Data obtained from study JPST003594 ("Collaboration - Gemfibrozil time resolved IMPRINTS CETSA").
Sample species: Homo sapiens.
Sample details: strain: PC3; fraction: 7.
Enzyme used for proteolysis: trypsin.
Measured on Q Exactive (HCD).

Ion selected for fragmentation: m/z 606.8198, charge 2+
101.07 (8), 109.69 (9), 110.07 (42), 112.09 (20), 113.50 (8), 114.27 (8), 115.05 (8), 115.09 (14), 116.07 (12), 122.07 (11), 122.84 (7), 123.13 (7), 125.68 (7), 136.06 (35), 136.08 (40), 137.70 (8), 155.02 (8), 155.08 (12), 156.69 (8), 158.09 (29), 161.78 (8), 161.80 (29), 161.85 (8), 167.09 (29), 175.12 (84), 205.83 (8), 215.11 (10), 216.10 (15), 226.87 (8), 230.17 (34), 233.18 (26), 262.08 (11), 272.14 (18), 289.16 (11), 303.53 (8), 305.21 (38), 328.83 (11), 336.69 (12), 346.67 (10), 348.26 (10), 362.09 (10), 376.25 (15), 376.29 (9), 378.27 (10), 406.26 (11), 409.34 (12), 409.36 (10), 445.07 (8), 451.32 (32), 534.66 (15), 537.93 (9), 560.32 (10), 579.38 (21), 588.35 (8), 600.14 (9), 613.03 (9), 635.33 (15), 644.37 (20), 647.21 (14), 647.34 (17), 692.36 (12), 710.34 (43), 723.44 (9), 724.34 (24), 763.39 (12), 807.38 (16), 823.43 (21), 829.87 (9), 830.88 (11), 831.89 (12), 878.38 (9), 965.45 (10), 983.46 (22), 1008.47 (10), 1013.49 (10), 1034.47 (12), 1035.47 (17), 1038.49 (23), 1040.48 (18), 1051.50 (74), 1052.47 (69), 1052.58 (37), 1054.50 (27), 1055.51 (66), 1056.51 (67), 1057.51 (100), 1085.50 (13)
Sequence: (+304.21)-TC(+57.02)SGLTNR (prob. 0.99)
Modified residues: a TMTpro tag on the N-terminus and carbamidomethylation on C2 | Formula: C42[13C]7H86N14[15N]2O17S | Monoisotopic mass: 1211.6253 Da | Mass error: -0.2 ppm | Cleavages seen: 7 of 7 | From protein: Protein disulfide isomerase CRELD2 (CRELD2, Q6UXH1) | Location: 205-212 | Taxon: Homo sapiens | Stretches of unproven order: none
Interpreted peaks: {"y1": 175.12, "b4": 710.34, "intact tag": 305.21, "y1-NH3": 158.09, "b5": 823.43, "imm. R-NH3": 112.09, "y2-NH3": 272.14, "y6": 647.34, "y7": 807.38, "b1": 406.26, "y2": 289.16, "a1": 378.27, "y5": 560.32}